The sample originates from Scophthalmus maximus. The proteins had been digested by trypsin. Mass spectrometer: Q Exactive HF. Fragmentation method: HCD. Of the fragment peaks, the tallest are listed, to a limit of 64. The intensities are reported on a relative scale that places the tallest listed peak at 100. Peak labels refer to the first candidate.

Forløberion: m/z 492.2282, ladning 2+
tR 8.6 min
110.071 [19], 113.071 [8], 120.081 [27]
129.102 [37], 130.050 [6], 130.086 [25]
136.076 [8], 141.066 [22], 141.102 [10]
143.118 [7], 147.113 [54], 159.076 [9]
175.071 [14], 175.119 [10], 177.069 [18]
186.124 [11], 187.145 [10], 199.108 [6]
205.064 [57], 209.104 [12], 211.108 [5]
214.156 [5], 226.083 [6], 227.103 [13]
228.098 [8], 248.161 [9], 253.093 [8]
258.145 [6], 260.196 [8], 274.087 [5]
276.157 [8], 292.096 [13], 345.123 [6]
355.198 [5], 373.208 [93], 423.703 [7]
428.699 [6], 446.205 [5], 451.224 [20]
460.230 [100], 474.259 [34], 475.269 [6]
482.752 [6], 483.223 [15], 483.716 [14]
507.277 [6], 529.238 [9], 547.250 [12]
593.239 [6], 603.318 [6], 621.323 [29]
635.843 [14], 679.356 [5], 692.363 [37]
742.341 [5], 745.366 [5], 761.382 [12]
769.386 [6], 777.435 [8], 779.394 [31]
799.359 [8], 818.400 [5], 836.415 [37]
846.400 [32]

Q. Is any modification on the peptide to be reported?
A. Yep: oxidation on M1.

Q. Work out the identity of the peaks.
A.
147.113,y1 +K
276.157,y2 +E
373.208,y3 +P
474.259,y4 +T
621.323,y5 +F
692.363,y6 +A
779.394,y7 +S
836.415,y8 +G
205.064,b2 +M[Oxidation]G
292.096,b3 +S
129.102,y1-H2O
130.086,y1-NH3
258.145,y2-H2O
355.198,y3-H2O
603.318,y5-H2O
761.382,y7-H2O
818.400,y8-H2O
141.066,b2-CH4SO
228.098,b3-CH4SO
274.087,b3-H2O
345.123,b4-H2O
446.205,b5-CH4SO
547.250,b6-CH4SO
593.239,b6-H2O
177.069,a2
460.230,precursor-CH4SO(2+)
483.223,precursor-H2O(2+)
483.716,precursor-NH3(2+)
159.076,internal SA
199.108,internal TP
227.103,internal PE
120.081,immonium F

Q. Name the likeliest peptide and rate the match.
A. M[Oxidation]GSAFTPEK (prob. 0.99)

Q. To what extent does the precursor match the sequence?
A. Calculated m/z: 492.2288; error: -1.2 ppm.

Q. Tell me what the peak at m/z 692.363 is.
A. m/z 692.363 represents y6, namely the last 6 residues (AFTPEK), charge 1+.

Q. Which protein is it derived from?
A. Beta-type globin (SMAX5B_020227, A0A2U9CN82), residues 119 to 127.

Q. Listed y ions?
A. y1, y2, y3, y4, y5, y6, y7 and y8.